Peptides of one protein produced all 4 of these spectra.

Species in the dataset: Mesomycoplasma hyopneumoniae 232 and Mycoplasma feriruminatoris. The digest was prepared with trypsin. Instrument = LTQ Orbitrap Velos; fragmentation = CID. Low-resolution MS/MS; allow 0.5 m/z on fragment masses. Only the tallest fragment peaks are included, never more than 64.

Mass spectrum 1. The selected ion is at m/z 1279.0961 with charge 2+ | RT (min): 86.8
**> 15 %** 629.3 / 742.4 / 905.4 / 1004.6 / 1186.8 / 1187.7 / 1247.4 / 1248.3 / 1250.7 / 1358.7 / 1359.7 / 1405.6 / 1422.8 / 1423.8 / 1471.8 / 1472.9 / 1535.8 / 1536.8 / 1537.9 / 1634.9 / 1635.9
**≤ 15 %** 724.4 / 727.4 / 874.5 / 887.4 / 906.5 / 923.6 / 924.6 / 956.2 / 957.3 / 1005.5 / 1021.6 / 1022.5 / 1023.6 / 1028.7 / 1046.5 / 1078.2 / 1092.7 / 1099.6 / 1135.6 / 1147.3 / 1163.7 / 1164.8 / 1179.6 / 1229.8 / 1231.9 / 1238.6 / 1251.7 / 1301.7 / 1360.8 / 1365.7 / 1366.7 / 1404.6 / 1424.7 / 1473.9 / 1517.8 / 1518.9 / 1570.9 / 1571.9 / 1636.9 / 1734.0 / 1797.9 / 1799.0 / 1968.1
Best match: SLSDEDLYVIGDSAAM[+15.9949]FHNVTEK
Est. probability: 99%
Ions assigned:
- b6-H2O, 629.3
- y6, 727.4
- b7-H2O, 742.4
- y7, 874.5
- b8-H2O, 905.4
- b8, 923.6
- y17 2+, 956.2
- b9-H2O or y8-NH3, 1004.6
- y8, 1021.6
- b9, 1022.5
- b9 13C, 1023.6
- y19 2+, 1078.2
- y9, 1092.7
- b10, 1135.6
- y10, 1163.7
- y11, 1250.7
- y11 13C, 1251.7
- y12, 1365.7
- a13, 1366.7
- y13-H2O, 1404.6
- y13-NH3, 1405.6
- y13, 1422.8
- y13 13C, 1423.8
- y14-H2O, 1517.8
- y14-H2O 13C, 1518.9
- y14, 1535.8
- y15, 1634.9
- y15 13C, 1635.9
- y16, 1797.9
- y16 13C, 1799.0
- b18, 1968.1

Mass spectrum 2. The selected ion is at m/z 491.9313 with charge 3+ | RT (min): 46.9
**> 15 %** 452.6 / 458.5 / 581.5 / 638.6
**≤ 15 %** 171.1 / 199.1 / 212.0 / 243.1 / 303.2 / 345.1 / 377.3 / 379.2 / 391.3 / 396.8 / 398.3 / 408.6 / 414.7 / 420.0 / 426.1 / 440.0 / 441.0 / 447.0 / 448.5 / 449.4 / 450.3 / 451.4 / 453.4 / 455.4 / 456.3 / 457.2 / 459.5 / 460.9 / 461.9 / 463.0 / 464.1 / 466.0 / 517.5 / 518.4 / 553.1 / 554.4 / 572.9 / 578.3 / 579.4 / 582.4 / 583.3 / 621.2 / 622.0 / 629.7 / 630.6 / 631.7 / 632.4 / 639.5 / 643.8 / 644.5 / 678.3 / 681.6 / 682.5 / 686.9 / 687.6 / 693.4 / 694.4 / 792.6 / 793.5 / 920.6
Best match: TPNGAIKVDQFQR
Est. probability: 99%
Ions assigned:
- a2, 171.1
- b2, 199.1
- y2, 303.2
- b8 2+, 391.3
- y6 2+, 396.8
- y3, 450.3
- y3 13C, 451.4
- y12 3+, 458.5
- y7 2+, 460.9
- y8 2+, 517.5
- y9 2+, 553.1
- b6, 554.4
- y4, 578.3
- y4 13C, 579.4
- y10 2+, 581.5
- y11 2+, 638.6
- b7, 682.5
- y12 2+, 686.9
- y5, 693.4
- y5 13C, 694.4
- y6, 792.6
- y6 13C, 793.5
- y7, 920.6

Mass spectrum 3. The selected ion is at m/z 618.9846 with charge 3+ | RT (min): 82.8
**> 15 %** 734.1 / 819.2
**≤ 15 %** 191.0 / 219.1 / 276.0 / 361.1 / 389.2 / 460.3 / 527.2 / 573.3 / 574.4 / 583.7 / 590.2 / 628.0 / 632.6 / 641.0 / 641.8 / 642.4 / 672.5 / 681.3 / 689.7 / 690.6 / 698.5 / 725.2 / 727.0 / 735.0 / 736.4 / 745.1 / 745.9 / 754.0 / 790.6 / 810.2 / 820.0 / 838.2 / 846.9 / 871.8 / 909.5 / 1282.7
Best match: SMGISVNLEHDVIGIDR
Est. probability: 99%
Ions assigned:
- a2, 191.0
- b2, 219.1
- b3, 276.0
- a4, 361.1
- b4, 389.2
- y4, 460.3
- y5, 573.3
- y5 13C, 574.4
- y11 2+, 641.0
- y12 2+, 690.6
- b13 2+, 698.5
- y13 2+, 734.1
- y14 2+, 790.6
- y15 2+, 819.2
- b12, 1282.7

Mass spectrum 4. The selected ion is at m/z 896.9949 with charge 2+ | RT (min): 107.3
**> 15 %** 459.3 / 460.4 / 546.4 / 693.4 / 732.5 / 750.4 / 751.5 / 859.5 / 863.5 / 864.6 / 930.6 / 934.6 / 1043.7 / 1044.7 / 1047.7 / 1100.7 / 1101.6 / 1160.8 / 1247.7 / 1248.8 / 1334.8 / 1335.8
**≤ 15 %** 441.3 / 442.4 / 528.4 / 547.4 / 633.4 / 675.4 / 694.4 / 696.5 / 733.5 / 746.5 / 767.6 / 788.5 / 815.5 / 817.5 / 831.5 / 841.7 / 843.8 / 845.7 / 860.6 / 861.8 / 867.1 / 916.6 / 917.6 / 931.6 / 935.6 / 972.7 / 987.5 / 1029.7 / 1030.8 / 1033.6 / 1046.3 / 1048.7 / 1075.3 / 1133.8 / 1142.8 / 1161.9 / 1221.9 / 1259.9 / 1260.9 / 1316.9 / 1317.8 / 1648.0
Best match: YAADLVILAIGFSPNTK
Est. probability: 99%
Ions assigned:
- y4-H2O, 441.3
- y4, 459.3
- y4 13C, 460.4
- y5-H2O, 528.4
- y5, 546.4
- y5 13C, 547.4
- b6, 633.4
- y6-H2O, 675.4
- y6, 693.4
- y6 13C, 694.4
- y7-H2O, 732.5
- b7, 746.5
- y7, 750.4
- y7 13C, 751.5
- y16 2+, 815.5
- a8, 831.5
- b8, 859.5
- b8 13C, 860.6
- y8, 863.5
- y8 13C, 864.6
- y9-H2O, 916.6
- b9, 930.6
- b9 13C, 931.6
- y9, 934.6
- y9 13C, 935.6
- y10-H2O, 1029.7
- y10-H2O 13C, 1030.8
- b10, 1043.7
- b10 13C, 1044.7
- y10, 1047.7
- y10 13C, 1048.7
- b11, 1100.7
- b11 13C, 1101.6
- y11-H2O, 1142.8
- y11, 1160.8
- y11 13C, 1161.9
- b12, 1247.7
- b12 13C, 1248.8
- y12, 1259.9
- y12 13C, 1260.9
- b13-H2O, 1316.9
- b13, 1334.8
- b13 13C, 1335.8

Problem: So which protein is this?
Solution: NADH oxidase (NOxase) (nox, Q601A3, Mesomycoplasma hyopneumoniae).

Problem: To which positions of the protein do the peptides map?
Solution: SMGISVNLEHDVIGIDR (68-84), YAADLVILAIGFSPNTK (236-252), TPNGAIKVDQFQR (260-272), SLSDEDLYVIGDSAAMFHNVTEK (273-295).

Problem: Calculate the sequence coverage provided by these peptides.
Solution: 70 of 460 residues, which is 15%.